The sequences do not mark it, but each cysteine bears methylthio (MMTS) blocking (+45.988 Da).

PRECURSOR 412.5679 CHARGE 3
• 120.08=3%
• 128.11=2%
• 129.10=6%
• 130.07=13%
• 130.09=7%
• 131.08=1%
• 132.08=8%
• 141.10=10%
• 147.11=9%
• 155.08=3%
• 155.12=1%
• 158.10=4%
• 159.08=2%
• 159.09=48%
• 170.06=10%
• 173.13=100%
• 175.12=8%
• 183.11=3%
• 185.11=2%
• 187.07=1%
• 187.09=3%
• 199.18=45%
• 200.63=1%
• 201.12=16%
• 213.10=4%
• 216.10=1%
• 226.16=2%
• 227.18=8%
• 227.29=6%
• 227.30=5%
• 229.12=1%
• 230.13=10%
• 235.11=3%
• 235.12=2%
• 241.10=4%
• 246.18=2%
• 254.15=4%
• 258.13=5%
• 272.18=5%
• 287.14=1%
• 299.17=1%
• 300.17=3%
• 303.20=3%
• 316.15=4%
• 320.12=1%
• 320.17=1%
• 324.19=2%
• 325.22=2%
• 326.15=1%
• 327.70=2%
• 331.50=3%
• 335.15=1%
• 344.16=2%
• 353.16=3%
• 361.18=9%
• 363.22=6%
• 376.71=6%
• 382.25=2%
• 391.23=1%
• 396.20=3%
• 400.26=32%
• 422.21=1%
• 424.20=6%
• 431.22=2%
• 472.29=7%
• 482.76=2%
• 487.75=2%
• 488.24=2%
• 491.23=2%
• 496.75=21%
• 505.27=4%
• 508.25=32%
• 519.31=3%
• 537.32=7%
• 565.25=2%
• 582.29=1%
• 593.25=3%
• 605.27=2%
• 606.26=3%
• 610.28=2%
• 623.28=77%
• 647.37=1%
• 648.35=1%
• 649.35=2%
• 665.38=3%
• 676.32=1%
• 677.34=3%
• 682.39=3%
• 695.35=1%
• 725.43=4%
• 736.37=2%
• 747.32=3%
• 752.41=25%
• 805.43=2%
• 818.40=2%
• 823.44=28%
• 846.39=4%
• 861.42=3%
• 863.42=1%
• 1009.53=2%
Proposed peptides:
* LLWASQHPGVK, very high
PTMs: none; Formula: C58H90N16O14; Theoretical neutral mass: 1234.6822 Da; Bond coverage: 9 of 10; Neutral mass: 1234.682 Da; Stretches of unproven order: none
Assigned peaks: 147.11 y1, 246.18 y2, 303.20 y3, 400.26 y4, 200.63 y4++, 537.32 y5, 665.38 y6, 752.41 y7, 376.71 y7++, 823.44 y8, 1009.53 y9, 505.27 y9++, 227.18 b2, 129.10 y1-H2O, 130.09 y1-NH3, 382.25 y4-H2O, 648.35 y6-NH3, 805.43 y8-H2O, 496.75 y9-NH3++, 199.18 a2, 254.15 internal PGV, 287.14 internal ASQ, 335.15 internal SQH-H2O, 353.16 internal SQH, 424.20 internal ASQH, 159.09 immonium W

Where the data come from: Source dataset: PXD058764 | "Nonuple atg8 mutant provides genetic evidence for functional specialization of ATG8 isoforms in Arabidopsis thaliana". Organism: Arabidopsis thaliana. Recorded for this sample: strain: Col-0; material: seedlings, 7-day-old; extract: streptavidin pull-down of biotinylated proteins, on-bead trypsin digest. The digest was prepared with trypsin. How were the spectra acquired? On Orbitrap Exploris 480, using HCD.